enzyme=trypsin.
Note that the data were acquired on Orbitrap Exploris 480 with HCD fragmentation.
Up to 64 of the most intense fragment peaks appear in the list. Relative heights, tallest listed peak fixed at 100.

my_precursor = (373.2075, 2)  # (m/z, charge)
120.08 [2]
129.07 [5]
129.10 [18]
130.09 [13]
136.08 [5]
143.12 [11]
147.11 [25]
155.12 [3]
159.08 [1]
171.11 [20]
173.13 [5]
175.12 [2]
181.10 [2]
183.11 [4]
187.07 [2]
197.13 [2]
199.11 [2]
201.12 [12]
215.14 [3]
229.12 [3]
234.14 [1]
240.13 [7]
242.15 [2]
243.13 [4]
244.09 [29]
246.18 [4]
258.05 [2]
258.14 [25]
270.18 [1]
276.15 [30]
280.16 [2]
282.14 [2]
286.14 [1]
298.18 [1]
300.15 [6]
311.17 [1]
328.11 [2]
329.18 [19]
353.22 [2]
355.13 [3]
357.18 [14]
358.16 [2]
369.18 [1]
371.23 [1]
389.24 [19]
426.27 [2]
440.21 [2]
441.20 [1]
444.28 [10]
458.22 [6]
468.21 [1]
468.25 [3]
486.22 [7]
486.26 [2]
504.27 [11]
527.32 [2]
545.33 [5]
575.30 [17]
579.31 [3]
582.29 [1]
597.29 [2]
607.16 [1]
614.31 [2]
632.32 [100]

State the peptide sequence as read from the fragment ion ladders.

Precursor m/z = 373.2075, charge = 2+, neutral mass = 744.400 Da.

Reading from the C-terminal end, the y series starts at water plus a proton (19.018):
y1 147.11: +128.09 = K
y2 276.15: +129.04 = E
y3 389.24: +113.09 = L/I
y4 504.27: +115.03 = D
y5 575.30: +71.03 = A
y6 632.32: +57.02 = G
Remaining mass between the last y ion and MH+: 113.09 = L/I

In the b series, reading runs from the N-terminus and begins at a proton (1.007):
b2 171.11: +170.10 = tentatively A + V, or G + L/I, order unknown
b3 242.15: +71.04 = A
b4 357.18: +115.03 = D
From the final b ion to the whole peptide (MH+ minus water): 370.22 = an unassigned stretch

Peptide match LGADIEK; calc. mass 744.402 Da. The ladders do not distinguish L from I.

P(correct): 99%
Peak identities:
147.11: y(1)
276.15: y(2)
389.24: y(3)
504.27: y(4)
575.30: y(5)
632.32: y(6)
171.11: b(2)
242.15: b(3)
357.18: b(4)
129.10: y(1)-H2O
130.09: y(1)-NH3
258.14: y(2)-H2O
371.23: y(3)-H2O
486.26: y(4)-H2O
614.31: y(6)-H2O
143.12: a(2)
329.18: a(4)
129.07: internal GA
159.08: internal AD-CO
187.07: internal AD
201.12: internal DI-CO
215.14: internal IE-CO
229.12: internal DI
243.13: internal IE
244.09: internal GAD
300.15: internal ADI
358.16: internal DIE